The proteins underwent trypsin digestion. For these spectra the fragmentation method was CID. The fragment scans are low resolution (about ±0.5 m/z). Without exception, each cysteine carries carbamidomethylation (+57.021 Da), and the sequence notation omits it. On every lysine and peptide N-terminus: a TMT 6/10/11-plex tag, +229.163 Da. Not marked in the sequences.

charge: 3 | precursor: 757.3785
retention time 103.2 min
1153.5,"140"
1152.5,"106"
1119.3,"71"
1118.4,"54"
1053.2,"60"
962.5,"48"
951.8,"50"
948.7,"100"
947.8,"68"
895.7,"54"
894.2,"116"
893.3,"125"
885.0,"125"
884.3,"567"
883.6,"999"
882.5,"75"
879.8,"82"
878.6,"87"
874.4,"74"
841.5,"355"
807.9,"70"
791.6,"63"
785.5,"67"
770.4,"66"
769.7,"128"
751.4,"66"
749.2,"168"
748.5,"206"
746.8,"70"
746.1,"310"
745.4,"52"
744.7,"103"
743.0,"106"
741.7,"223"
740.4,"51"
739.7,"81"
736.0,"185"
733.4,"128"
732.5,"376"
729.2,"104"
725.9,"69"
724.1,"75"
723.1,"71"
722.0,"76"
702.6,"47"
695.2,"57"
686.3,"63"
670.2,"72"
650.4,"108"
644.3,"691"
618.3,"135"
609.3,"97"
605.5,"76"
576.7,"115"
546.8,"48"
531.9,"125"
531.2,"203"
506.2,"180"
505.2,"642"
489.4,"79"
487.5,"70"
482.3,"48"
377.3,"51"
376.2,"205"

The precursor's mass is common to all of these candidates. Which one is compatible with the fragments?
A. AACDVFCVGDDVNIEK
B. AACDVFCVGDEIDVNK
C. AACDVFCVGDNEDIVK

Option A, AACDVFCVGDDVNIEK. The b and y ion matches total 12 for A, 9 for B and 9 for C.

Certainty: very high
Peak annotations: 376.2 [y1], 377.3 [y1 isotope], 505.2 [y2], 506.2 [y2 isotope], 531.2 [y7++], 576.7 [b8++], 609.3 [y9++], 618.3 [y3], 732.5 [y4], 733.4 [y4 isotope], 746.1 [b5], 769.7 [b12++], 883.6 [b14++], 893.3 [b6], 947.8 [b15++], 1152.5 [b8]